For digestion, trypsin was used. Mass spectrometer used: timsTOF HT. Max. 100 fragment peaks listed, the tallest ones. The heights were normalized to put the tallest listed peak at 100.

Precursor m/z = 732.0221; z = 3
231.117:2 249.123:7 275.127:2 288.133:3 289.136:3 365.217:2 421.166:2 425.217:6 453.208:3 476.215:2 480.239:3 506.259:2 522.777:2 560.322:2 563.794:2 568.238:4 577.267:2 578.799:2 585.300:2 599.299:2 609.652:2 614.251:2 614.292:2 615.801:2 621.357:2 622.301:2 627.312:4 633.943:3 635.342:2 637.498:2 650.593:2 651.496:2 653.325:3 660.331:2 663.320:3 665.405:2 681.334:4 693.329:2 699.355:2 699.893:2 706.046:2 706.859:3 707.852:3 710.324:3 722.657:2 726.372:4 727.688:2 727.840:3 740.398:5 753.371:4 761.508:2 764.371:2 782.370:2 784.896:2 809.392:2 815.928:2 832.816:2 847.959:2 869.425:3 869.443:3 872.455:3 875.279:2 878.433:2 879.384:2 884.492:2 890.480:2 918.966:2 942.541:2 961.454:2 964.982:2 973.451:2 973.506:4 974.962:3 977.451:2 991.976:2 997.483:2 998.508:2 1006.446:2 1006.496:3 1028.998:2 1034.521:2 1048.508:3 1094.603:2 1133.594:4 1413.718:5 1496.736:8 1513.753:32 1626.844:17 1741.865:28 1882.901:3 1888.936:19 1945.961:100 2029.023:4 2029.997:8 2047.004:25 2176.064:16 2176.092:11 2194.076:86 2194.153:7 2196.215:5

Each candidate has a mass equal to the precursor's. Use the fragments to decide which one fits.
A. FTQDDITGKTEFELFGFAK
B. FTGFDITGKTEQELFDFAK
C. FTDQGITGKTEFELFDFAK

B. Count the b and y ions that match: 5 for A, 22 for B and 10 for C.

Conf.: highly likely, 90%
Marked peaks:
y3 +FAK	365.217
y4 +D	480.239
y5 +F	627.312
y6 +L	740.398
y7 +E	869.443
y8 +Q	997.483
y10 2+ +TE	614.292
y12 2+ +GK	706.859
y13 +T	1513.753
y14 +I	1626.844
y15 +D	1741.865
y16 +F	1888.936
y17 +G	1945.961
y18 +T	2047.004
b2 +FT	249.123
b4 +GF	453.208
b5 +D	568.238
b6 +I	681.334
b7 +T	782.370
b11 2+	599.299
b12 2+ +Q	663.320
b13 2+ +E	727.840
y13-NH3	1496.736
y17-NH3 2+	964.982
y18-H2O	2029.023
y18-NH3	2029.997
b2-H2O	231.117
b3-H2O	288.133
b7-H2O	764.371
a4	425.217
a6	653.325
prec	2194.076